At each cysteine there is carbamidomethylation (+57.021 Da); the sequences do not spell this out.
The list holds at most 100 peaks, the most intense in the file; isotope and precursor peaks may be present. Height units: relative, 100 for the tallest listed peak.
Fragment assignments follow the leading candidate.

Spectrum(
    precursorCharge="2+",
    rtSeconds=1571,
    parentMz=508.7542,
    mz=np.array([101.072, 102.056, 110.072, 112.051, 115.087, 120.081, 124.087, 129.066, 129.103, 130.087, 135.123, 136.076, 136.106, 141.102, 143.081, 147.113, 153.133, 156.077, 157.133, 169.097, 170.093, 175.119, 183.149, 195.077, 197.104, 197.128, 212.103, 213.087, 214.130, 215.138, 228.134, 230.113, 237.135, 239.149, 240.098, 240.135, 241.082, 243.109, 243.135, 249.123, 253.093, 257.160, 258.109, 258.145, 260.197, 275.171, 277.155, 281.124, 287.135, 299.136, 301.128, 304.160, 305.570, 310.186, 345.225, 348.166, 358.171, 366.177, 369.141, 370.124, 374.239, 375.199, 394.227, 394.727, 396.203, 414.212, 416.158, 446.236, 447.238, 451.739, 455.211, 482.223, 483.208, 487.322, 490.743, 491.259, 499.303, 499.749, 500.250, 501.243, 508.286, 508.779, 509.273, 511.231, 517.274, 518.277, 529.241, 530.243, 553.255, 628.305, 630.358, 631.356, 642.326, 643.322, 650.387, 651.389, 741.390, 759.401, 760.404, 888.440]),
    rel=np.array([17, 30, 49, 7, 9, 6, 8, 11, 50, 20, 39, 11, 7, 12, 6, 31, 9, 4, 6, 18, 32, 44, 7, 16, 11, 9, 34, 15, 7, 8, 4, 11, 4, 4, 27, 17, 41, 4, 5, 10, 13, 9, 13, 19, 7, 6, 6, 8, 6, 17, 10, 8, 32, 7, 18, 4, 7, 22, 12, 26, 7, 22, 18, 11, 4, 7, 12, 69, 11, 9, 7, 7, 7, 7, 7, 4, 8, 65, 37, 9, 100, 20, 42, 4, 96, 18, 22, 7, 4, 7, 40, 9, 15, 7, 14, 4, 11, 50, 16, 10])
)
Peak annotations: a1+ at 101.072; imm E at 102.056; y1+ at 175.119; a2+ at 230.113; b2-H2O+ at 240.098; b2-NH3+ at 241.082; b2+ at 258.109; y2-NH3+ at 287.135; y2+ at 304.160; y3-NH3+ at 358.171; b3-H2O+ at 369.141; b3-NH3+ at 370.124; y3+ at 375.199; y4+ at 446.236; y4+ iso1 at 447.238; b4-H2O+ at 482.223; b4-NH3+ at 483.208; prec-H2O++ at 499.749; prec-H2O++ iso1 at 500.250; y5+ at 517.274; y5+ iso1 at 518.277; y6+ at 630.358; y6+ iso1 at 631.356; y7-H2O+ at 741.390; y7+ at 759.401; y7+ iso1 at 760.404; y8+ at 888.440
Proposed peptide: QEELAAAER
Confidence: 99%
Runners-up: none
Calculated mass: 1015.4934 Da; Mass error: +0.4 ppm; Matched intensity: 41%; Backbone bonds with an ion: 8 of 8; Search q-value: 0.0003; Organism: Mus musculus; Neutral mass: 1015.494 Da; Peptide ends: one end was not made by the enzyme

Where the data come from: Sample from Mus musculus. The protease here was trypsin. Dissociation method: HCD.